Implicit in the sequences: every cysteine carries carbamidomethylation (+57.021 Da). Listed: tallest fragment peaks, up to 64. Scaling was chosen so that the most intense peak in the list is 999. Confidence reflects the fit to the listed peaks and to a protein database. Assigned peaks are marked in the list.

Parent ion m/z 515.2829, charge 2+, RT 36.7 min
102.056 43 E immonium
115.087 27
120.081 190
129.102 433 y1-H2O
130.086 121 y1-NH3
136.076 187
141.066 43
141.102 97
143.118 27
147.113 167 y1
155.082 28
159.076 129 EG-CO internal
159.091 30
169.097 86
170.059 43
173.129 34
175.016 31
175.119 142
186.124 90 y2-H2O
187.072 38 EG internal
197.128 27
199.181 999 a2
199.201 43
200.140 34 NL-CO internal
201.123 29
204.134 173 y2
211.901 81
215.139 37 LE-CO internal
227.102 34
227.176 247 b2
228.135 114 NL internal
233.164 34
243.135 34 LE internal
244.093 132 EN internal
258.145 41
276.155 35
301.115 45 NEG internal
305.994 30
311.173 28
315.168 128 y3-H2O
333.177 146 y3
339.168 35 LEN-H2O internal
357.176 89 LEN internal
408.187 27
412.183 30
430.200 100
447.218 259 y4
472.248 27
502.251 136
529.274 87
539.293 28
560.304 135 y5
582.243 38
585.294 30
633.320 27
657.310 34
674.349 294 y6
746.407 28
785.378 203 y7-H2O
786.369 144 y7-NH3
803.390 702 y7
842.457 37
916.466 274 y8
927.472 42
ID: LLENLNEGK
P(correct): 99%
Theoretical neutral mass: 1028.5502 Da
Error: +1.0 ppm
Share of listed intensity explained: 72%
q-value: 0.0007
Protein match: Rubrerythrin (rbr, Q18A24)
Protein positions: 125-133
Neutral mass: 1028.551 Da

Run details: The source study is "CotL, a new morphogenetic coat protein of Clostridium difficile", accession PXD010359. The sample was obtained from Clostridioides difficile 630. Proteins were digested with trypsin. MS instrument: Q Exactive HF | fragmentation: HCD.